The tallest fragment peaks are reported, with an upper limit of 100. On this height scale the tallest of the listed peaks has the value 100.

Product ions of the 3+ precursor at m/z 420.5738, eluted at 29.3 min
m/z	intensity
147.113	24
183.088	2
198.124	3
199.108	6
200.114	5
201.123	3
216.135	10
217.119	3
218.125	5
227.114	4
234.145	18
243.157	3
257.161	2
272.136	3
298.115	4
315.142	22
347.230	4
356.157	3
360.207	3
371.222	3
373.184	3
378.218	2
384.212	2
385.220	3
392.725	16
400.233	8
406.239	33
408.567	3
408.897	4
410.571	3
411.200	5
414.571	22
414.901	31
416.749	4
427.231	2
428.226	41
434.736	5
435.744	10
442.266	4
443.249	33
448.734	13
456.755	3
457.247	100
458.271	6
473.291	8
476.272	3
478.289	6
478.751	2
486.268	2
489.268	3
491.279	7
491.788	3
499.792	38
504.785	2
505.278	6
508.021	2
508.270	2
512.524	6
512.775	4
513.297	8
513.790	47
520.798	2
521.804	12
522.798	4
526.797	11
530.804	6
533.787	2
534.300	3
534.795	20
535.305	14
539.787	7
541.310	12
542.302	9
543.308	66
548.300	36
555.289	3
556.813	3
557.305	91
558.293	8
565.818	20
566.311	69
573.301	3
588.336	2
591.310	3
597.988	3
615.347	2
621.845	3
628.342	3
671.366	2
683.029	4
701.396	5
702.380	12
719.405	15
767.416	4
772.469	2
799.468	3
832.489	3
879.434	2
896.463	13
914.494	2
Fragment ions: 147.113 = y1, 234.145 = y2, 347.230 = y3, 476.272 = y4, 719.405 = y6, 360.207 = y6++, 832.489 = y7, 416.749 = y7++, 473.291 = y8++, 530.804 = y9++, 200.114 = b1, 315.142 = b2, 428.226 = b3, 541.310 = b4, 628.342 = b5, 392.725 = b6++, 457.247 = b7++, 513.790 = b8++, 557.305 = b9++, 216.135 = y2-H2O, 217.119 = y2-NH3, 615.347 = y5-NH3, 701.396 = y6-H2O, 702.380 = y6-NH3, 521.804 = y9-H2O++, 298.115 = b2-NH3, 411.200 = b3-NH3, 767.416 = b6-NH3, 384.212 = b6-NH3++, 896.463 = b7-NH3, 448.734 = b7-NH3++, 504.785 = b8-H2O++, 505.278 = b8-NH3++, 548.300 = b9-H2O++, 400.233 = a3, 414.571 = parent-H2O+++, 414.901 = parent-NH3+++, 201.123 = internal IS, 373.184 = internal SRE, 486.268 = internal ISRE
Rank 1: (carb)-RDLISREISK, very likely, 90%
Calculated mass: 1258.6993 Da; Explained intensity: 56%; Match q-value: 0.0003; Neutral mass: 1258.700 Da

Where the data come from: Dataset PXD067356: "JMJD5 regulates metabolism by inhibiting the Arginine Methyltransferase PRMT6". The study covers Homo sapiens and Mus musculus. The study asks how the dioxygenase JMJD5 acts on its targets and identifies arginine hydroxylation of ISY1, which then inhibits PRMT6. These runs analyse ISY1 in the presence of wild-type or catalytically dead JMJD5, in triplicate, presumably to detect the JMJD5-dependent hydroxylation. Conditions of this sample: genotype: JMJD5 wild type. The peptides result from digestion with trypsin. Instrument and fragmentation method: Orbitrap Fusion Lumos, HCD.